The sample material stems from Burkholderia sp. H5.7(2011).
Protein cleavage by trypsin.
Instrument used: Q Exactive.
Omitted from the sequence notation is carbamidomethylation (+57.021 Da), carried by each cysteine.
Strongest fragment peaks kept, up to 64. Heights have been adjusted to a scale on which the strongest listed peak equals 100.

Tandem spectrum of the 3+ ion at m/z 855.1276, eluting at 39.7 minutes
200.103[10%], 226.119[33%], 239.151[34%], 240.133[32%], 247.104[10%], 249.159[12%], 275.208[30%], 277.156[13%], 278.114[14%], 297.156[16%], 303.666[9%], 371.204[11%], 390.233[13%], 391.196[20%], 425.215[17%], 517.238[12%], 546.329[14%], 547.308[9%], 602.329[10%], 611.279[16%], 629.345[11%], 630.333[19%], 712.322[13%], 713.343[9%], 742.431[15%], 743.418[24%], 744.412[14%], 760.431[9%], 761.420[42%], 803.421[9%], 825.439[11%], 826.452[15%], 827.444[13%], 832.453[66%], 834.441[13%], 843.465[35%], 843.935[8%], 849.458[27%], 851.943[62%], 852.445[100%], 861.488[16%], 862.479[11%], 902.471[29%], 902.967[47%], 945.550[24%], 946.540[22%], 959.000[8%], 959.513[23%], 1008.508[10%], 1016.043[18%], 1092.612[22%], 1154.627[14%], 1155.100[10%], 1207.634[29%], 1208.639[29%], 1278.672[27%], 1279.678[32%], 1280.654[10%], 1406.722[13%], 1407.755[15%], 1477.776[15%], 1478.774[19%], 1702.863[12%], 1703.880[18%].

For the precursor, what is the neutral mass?
In daltons, 2562.361, from (m/z − 1.00728) × 3.

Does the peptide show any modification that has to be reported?
No, none.

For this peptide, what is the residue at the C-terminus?
Lysine (K)

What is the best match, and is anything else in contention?
QKNYLLTPQAQADFLASQGVDKK
How sure: 0.99
Other possibilities: none close

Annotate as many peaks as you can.
y16 2+ isotope at 852.45, y8 at 832.45, y16 2+ at 851.94, y17 2+ isotope at 902.97, y7 at 761.42, b7-H2O at 843.47, b2-H2O at 239.15, internal-PQ at 226.12, b2-NH3 at 240.13, y12 isotope at 1279.68, y2 at 275.21, y17 2+ at 902.47, y11 isotope at 1208.64, y11 at 1207.63, prec-NH3 3+ at 849.46, y12 at 1278.67, b6-NH3 at 743.42, y9 at 945.55, y10 at 1092.61, internal-NYL at 391.20, b5-NH3 at 630.33, y14 isotope at 1478.77, y16 isotope at 1703.88, internal-PQAQ at 425.22, b7 at 861.49, internal-PQA at 297.16, internal-PQAQAD at 611.28, y14 at 1477.78, b6-H2O at 742.43, y5 at 546.33, internal-NY at 278.11, internal-YL at 277.16, y3 at 390.23, y13 at 1406.72, b4-NH3 at 517.24, y16 at 1702.86, internal-YL-CO at 249.16, b3 at 371.20, b5-H2O at 629.35, internal-QA at 200.10, b6 at 760.43, y15 2+ at 803.42, y18 2+ at 959.00

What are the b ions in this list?
b3, b6 and b7.

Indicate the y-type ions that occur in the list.
y2, y3, y5, y7, y8, y9, y10, y11, y12, y13, y14, y15, y16, y17 and y18.

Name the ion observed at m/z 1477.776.
The peak at m/z 1477.776 is the ion y14, which here means the last 14 residues (AQADFLASQGVDKK), charge 1+.